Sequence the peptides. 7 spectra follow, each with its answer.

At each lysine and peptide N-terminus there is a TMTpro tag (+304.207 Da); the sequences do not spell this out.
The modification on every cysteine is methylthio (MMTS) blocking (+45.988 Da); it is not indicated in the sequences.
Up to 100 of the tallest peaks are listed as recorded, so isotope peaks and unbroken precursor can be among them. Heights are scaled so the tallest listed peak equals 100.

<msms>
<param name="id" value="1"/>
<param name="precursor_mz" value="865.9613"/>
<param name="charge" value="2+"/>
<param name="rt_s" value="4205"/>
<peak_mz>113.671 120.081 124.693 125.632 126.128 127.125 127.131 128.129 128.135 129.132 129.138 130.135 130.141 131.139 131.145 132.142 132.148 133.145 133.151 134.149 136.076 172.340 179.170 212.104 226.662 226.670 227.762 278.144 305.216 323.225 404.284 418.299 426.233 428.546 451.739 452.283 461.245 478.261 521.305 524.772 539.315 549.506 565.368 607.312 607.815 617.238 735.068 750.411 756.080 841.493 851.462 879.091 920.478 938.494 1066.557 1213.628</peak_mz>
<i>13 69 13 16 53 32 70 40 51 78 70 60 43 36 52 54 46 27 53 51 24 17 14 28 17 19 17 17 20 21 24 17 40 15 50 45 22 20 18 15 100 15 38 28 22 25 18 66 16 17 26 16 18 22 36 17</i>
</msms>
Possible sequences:
1) FSPNTSQFLLVSS, probability 0.99
Peak assignments: 539.315 b2, 129.132 reporter, 127.131 reporter, 129.138 reporter, 120.081 imm(F), 750.411 b4, 130.135 reporter, 132.142 reporter, 133.151 reporter, 126.128 reporter, 131.145 reporter, 128.135 reporter, 134.149 reporter, 132.148 reporter, 452.283 b1, 130.141 reporter, 128.129 reporter, 1066.557 b7, 131.139 reporter, 127.125 reporter, 212.104 internal-PN, 133.145 reporter, 851.462 b5, 938.494 b6, 305.216 cleaved tag, 521.305 b2-H2O, 920.478 b6-H2O, 1213.628 b8

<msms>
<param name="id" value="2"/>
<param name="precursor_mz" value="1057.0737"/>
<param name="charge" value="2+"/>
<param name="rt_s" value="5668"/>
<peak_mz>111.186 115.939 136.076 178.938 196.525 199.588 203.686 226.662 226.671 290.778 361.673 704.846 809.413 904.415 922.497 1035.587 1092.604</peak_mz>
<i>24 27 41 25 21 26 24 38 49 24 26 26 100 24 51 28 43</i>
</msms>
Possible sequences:
1) NDFQLIGIQDGYLSLL, probability 0.90
Peak assignments: 809.413 b4, 922.497 b5, 1092.604 b7, 136.076 imm(Y), 1035.587 b6

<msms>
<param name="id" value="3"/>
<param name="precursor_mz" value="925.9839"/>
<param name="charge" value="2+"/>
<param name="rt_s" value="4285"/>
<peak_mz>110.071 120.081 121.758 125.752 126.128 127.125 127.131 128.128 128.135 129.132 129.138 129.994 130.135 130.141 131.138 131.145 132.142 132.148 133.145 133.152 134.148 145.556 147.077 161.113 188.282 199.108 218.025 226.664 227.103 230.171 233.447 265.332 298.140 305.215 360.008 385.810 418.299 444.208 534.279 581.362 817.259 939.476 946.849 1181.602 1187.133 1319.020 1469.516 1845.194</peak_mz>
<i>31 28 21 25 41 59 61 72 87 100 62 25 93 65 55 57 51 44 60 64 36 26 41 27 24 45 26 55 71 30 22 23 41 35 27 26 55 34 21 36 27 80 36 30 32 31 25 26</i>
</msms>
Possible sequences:
1) IYGADDIELLPEAQ, probability 0.85
Peak assignments: 129.132 reporter, 130.135 reporter, 128.135 reporter, 939.476 b6, 128.128 reporter, 130.141 reporter, 133.152 reporter, 129.138 reporter, 127.131 reporter, 133.145 reporter, 127.125 reporter, 131.145 reporter, 131.138 reporter, 418.299 b1, 132.142 reporter, 132.148 reporter, 298.140 internal-PEA, 126.128 reporter, 147.077 y1, 134.148 reporter, 581.362 b2, 305.215 cleaved tag, 444.208 y4, 1181.602 b8

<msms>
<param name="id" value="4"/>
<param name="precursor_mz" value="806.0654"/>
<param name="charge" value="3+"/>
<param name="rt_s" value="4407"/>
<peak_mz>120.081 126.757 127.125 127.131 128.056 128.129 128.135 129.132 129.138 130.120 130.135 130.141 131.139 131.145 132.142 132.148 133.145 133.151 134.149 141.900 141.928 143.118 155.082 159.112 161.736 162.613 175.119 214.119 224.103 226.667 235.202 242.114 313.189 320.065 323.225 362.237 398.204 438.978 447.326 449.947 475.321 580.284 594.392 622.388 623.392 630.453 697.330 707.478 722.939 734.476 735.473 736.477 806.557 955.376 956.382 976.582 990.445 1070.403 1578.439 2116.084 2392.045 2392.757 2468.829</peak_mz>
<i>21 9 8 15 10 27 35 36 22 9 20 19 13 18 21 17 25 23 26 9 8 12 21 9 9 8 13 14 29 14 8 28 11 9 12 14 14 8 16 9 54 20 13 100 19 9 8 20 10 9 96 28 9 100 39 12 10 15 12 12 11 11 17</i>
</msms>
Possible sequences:
1) GLFLPGSVGITDPCESGNFR, probability 0.90
Peak assignments: 955.376 y8, 622.388 b3, 735.473 b4, 475.321 b2, 956.382 y8 13C, 129.132 reporter, 128.135 reporter, 224.103 internal-PGS-H2O, 736.477 b4 13C, 242.114 internal-PGS, 128.129 reporter, 134.149 reporter, 133.145 reporter, 133.151 reporter, 129.138 reporter, 132.142 reporter, 120.081 imm(F), 155.082 internal-PG, 707.478 a4, 580.284 y5, 130.135 reporter, 130.141 reporter, 623.392 b3 13C, 131.145 reporter, 132.148 reporter, 447.326 a2, 127.131 reporter, 1070.403 y9, 398.204 internal-PGSVG, 362.237 b1, 594.392 a3, 131.139 reporter, 175.119 y1, 976.582 b7, 127.125 reporter

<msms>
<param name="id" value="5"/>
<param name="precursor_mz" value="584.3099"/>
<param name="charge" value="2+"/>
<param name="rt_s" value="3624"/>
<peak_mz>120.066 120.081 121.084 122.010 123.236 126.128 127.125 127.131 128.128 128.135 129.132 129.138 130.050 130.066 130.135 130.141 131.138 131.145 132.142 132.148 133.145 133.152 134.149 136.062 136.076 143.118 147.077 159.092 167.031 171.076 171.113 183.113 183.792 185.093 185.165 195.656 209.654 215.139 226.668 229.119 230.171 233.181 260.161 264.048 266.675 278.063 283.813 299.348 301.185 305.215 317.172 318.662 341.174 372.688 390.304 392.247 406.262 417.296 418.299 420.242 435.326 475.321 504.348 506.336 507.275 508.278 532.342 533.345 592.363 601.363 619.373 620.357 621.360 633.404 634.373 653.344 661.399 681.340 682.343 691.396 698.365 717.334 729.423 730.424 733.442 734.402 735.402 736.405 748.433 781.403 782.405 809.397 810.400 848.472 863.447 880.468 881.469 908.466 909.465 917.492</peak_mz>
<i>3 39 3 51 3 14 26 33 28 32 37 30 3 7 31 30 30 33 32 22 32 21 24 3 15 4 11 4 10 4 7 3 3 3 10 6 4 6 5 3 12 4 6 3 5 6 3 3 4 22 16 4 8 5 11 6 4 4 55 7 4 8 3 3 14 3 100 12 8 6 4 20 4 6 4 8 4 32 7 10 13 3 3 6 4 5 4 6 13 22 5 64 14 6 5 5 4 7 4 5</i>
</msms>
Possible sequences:
1) LNCQVIGA, probability 0.98
Peak assignments: 532.342 b2, 809.397 b4, 418.299 b1, 129.132 reporter, 127.131 reporter, 131.145 reporter, 132.142 reporter, 681.340 b3, 128.135 reporter, 133.145 reporter, 130.135 reporter, 130.141 reporter, 131.138 reporter, 129.138 reporter, 128.128 reporter, 127.125 reporter, 134.149 reporter, 132.148 reporter, 305.215 cleaved tag, 781.403 a4, 133.152 reporter, 810.400 b4 13C, 126.128 reporter, 533.345 b2 13C, 390.304 a1, 147.077 y2, 653.344 a3, 682.343 b3 13C, 908.466 b5, 260.161 y3, 782.405 a4 13C, 880.468 a5, 909.465 b5 13C, 881.469 a5 13C, 504.348 a2

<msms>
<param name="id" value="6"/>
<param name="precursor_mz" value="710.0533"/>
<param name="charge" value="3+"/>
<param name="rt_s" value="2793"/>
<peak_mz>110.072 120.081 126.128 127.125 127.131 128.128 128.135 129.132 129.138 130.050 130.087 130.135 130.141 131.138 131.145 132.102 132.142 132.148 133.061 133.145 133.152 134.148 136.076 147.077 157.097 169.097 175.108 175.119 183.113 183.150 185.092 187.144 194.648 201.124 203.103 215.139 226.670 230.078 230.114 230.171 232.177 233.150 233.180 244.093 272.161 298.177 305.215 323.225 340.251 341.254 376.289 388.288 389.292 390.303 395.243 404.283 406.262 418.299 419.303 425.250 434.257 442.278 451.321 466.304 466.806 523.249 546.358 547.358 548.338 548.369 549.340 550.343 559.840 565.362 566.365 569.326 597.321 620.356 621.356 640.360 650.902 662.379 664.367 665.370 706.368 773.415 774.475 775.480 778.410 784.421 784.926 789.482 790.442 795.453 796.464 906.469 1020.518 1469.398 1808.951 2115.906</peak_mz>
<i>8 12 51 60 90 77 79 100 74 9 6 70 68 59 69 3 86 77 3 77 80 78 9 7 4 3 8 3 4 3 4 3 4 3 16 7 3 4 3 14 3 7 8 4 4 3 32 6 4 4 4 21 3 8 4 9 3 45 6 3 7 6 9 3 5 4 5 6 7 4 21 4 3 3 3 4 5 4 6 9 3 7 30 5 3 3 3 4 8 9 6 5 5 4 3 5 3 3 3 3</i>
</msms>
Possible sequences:
1) LMDNQNKDQVTTL, probability 0.99
Peak assignments: 129.132 reporter, 127.131 reporter, 132.142 reporter, 133.152 reporter, 128.135 reporter, 134.148 reporter, 132.148 reporter, 128.128 reporter, 133.145 reporter, 129.138 reporter, 130.135 reporter, 131.145 reporter, 130.141 reporter, 127.125 reporter, 131.138 reporter, 126.128 reporter, 418.299 b1, 305.215 cleaved tag, 664.367 b3, 549.340 b2, 784.421 b8++, 390.303 a1, 778.410 b4, 215.139 y2-H2O, 233.150 y2, 662.379 internal-NKD, 784.926 b8++ 13C, 419.303 b1 13C, 665.370 b3 13C, 906.469 b5, 790.442 internal-QNKD, 550.343 b2 13C, 1020.518 b6

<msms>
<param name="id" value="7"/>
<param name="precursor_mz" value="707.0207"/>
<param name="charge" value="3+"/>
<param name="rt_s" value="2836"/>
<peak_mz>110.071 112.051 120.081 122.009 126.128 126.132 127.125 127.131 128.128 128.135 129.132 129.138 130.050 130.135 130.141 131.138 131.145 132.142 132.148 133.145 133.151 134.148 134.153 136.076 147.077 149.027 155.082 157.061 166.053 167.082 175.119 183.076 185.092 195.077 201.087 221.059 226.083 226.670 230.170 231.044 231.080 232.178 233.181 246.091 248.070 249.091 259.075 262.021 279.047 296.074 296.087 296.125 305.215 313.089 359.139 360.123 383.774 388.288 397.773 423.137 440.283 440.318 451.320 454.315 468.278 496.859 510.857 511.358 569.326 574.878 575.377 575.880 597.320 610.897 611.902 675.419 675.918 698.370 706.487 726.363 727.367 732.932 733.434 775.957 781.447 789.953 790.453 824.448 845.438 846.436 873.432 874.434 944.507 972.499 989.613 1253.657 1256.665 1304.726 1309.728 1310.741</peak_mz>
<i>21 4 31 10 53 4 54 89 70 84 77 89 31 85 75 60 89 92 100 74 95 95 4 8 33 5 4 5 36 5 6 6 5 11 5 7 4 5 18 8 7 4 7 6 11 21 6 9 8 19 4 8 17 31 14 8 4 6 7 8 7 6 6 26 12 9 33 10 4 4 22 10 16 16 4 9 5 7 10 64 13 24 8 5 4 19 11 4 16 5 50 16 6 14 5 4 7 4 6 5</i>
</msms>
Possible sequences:
1) GKLIEAEDNMNCQ, probability 0.99
Peak assignments: 132.148 reporter, 133.151 reporter, 134.148 reporter, 132.142 reporter, 129.138 reporter, 131.145 reporter, 127.131 reporter, 130.135 reporter, 128.135 reporter, 129.132 reporter, 130.141 reporter, 133.145 reporter, 128.128 reporter, 131.138 reporter, 127.125 reporter, 126.128 reporter, 147.077 y1, 510.857 b4++, 454.315 b3++, 732.932 b8++, 575.377 b5++, 296.074 y2, 789.953 b9++, 305.215 cleaved tag, 610.897 b6++, 790.453 b9++ 13C, 511.358 b4++ 13C, 575.880 b5++ 13C, 675.419 b7++, 733.434 b8++ 13C, 279.047 y2-NH3, 397.773 b2++, 675.918 b7++ 13C, 134.153 reporter, 781.447 b9-NH3++, 126.132 reporter

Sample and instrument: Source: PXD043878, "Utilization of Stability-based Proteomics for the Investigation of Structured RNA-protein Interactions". Taxonomy: Homo sapiens. Sample details: strain: LNCaP; material: nuclear lysate. The proteins had been digested by trypsin. These are HCD spectra acquired on Orbitrap Exploris 480.